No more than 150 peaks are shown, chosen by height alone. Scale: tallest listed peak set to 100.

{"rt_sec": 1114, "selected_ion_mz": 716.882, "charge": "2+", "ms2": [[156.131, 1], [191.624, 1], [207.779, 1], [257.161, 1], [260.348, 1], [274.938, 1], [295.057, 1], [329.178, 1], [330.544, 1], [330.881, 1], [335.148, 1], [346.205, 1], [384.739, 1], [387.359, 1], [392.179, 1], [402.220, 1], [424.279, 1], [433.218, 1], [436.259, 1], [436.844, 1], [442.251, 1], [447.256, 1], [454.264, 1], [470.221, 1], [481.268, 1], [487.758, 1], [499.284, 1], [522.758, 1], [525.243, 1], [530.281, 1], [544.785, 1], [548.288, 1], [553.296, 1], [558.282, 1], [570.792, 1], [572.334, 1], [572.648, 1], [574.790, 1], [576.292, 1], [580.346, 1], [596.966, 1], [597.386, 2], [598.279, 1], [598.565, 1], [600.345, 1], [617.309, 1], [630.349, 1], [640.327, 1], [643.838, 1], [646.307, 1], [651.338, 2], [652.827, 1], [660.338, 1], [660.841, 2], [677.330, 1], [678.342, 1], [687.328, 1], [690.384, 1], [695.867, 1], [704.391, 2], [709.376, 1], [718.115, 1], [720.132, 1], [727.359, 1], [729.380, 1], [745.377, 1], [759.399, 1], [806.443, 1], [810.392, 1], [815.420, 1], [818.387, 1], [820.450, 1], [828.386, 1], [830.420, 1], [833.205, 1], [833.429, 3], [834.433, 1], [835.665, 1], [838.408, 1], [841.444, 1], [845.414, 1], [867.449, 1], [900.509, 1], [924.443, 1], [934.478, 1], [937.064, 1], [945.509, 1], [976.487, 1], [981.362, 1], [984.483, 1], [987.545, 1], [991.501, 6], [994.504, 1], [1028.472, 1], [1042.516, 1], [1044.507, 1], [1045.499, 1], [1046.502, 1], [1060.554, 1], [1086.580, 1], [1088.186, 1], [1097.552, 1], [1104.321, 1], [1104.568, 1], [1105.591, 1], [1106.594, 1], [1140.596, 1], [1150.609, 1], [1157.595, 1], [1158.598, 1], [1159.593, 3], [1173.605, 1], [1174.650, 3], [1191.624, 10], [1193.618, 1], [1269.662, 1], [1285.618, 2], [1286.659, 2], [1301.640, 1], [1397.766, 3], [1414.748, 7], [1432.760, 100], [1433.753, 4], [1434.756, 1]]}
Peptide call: LQSLGTEKETAQK
Confidence: secure
Formula: C60H105N17O23; Theoretical neutral mass: 1431.7569 Da; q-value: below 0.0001; Species: Homo sapiens
What each peak is: y2-H2O (257.161); b3 (329.178); y3 (346.205); y4 (447.256); b5-H2O (481.268); b5 (499.284); y5-H2O (558.282); b11-H2O 2+ (570.792); y5 (576.292); b12 2+ (643.838); y12-H2O 2+ (651.338); y12 2+ (660.338); y6 (704.391); b7 (729.380); y7-H2O (815.420); y7 (833.429); y7 isotope (834.433); y8 (934.478); y9 (991.501); y10-H2O (1086.580); y10 (1104.568); b11-H2O (1140.596); y11-H2O (1173.605); y11 (1191.624); b12 (1286.659); y12-H2O (1301.640); precursor (1432.760); precursor isotope (1433.753); precursor 2nd isotope (1434.756)

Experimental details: Organism: Homo sapiens. The sample: material: esophageal biopsy. Digestion protease: trypsin. The instrument used was timsTOF Pro 2.